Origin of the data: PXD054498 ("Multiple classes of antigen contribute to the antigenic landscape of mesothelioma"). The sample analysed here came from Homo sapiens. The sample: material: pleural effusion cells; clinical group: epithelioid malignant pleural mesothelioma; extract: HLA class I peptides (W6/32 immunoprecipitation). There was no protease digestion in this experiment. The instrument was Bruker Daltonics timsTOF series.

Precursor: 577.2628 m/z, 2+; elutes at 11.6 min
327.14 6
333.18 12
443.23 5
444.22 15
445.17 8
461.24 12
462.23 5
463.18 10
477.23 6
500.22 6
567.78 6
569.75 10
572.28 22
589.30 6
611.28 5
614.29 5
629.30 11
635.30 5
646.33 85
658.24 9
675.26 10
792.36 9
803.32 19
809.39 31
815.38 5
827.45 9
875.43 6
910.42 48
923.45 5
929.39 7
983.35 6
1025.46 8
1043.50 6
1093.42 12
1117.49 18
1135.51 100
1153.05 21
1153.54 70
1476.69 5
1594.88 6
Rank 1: QDTYGQQWK
Probability: 99%
Alternatives: none found
Modified residues: none; Elemental formula: C51H72N14O17; Intensity explained: 45%; Bonds covered: 7 of 8; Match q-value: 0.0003; Order taken from the database: W8-K9
Marked peaks: 333.18 = y2+, 444.22 = y3-NH3+, 461.24 = y3+, 500.22 = int. GQQW, 572.28 = y4-NH3+, 589.30 = y4+, 629.30 = y5-NH3+, 646.33 = y5+, 675.26 = b6-H2O+, 792.36 = y6-NH3+, 803.32 = b7-H2O+, 809.39 = y6+, 910.42 = y7+, 1025.46 = y8+